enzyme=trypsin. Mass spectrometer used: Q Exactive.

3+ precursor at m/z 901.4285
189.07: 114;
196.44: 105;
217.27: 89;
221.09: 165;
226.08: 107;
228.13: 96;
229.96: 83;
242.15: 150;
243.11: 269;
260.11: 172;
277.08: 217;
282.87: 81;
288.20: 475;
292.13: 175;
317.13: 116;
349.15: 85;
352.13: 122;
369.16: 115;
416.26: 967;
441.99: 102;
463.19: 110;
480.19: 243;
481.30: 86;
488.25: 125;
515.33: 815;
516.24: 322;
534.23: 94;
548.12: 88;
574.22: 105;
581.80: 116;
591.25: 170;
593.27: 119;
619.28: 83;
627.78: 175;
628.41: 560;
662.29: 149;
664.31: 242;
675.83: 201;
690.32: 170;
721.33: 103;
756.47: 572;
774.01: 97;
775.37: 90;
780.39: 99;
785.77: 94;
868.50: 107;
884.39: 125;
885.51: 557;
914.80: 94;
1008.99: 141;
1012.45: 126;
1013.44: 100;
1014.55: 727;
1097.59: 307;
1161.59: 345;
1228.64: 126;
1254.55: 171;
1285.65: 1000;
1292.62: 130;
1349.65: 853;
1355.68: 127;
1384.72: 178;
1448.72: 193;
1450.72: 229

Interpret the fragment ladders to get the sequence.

The uncharged mass of the precursor at m/z 901.4285 (3+) is 2701.264 Da.

y series from the C-terminal end, starting value H2O + H+ (19.018):
y2 288.20: +269.18 = a gap, perhaps L/I + R
y3 416.26: +128.06 = Q
y4 515.33: +99.07 = V
y5 628.41: +113.08 = L/I
y6 756.47: +128.06 = Q
y7 885.51: +129.04 = E
y8 1014.55: +129.04 = E
y9 1161.59: +147.04 = M(+15.99)
y10 1292.62: +131.03 = M
y11 1349.65: +57.03 = G
y12 1448.72: +99.07 = V
From the last y ion to the whole peptide (MH+): 1253.55 = an unread stretch

b series, read from the N-terminus, starting from a proton (1.007):
b2 221.09: +220.08 = a gap, perhaps G + Y
b3 352.13: +131.04 = M
b4 480.19: +128.06 = Q
b5 593.27: +113.08 = L/I
b6 664.31: +71.04 = A
b7 721.33: +57.02 = G
b8 884.39: +163.06 = Y
b9 1012.45: +128.06 = Q
b11 1254.55: +242.10 = a gap, perhaps N + Q

Together the steps give <220.08>MQLAGYQ<242.10>VGMM(ox)EEQLVQ<269.18>, with each open stretch written as its mass. Leu and Ile weigh the same, so both are written L.

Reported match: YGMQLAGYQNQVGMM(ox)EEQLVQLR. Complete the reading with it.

The gap of 220.08 is YG, calculated 220.085.
The gap of 242.10 is NQ, calculated 242.102.
The gap of 269.18 is LR, calculated 269.185.
Whole peptide: calculated 2701.266 Da, measured 2701.264.

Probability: 98%
Peak identities: y(11)-CH4SO = 1285.65 | y(3) = 416.26 | y(11) = 1349.65 | y(4) = 515.33 | y(8) = 1014.55 | y(6) = 756.47 | y(5) = 628.41 | y(7) = 885.51 | y(2) = 288.20 | y(9) = 1161.59 | y(9)-CH4SO = 1097.59 | int QN = 243.11 | b(4) = 480.19 | b(6) = 664.31 | int M(ox)E = 277.08 | y(12) = 1448.72 | y(12)-CH4SO = 1384.72 | int YQ = 292.13 | int MQ = 260.11 | b(11) = 1254.55 | b(2) = 221.09 | int QL = 242.15 | y(10) = 1292.62 | y(10)-CH4SO = 1228.64 | b(9) = 1012.45 | b(8) = 884.39 | b(3) = 352.13 | b(5) = 593.27 | int GMQ = 317.13 | int GM = 189.07 | b(7) = 721.33 | int QV = 228.13 | int YQNQ = 534.23 | int GYQ = 349.15